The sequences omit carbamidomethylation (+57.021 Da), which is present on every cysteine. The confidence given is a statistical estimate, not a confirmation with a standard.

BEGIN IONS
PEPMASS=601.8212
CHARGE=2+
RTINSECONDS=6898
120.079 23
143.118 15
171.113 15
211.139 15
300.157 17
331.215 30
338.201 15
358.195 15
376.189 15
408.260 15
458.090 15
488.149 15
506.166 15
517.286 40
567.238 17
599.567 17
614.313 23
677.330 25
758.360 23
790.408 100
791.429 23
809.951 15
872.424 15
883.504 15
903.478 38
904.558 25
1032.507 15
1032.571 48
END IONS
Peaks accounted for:
mz,ion
143.118,a2
171.113,b2
300.157,b3
331.215,y3
517.286,y4
677.330,y5
790.408,y6
872.424,b7
903.478,y7
First choice: GIEILCWGVR (almost certain, 99%)
Molecular formula: C54H87N15O14S
Cleavages seen: 6 of 9
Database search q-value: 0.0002
Neutral mass: 1201.628 Da

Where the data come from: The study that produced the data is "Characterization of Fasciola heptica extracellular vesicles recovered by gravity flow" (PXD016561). The sample is from Fasciola hepatica. Sample conditions: material: extracellular vesicles from excretory-secretory products; time: adult stage, 5 h culture; extract: gravity flow dialysis isolation. Digest: trypsin.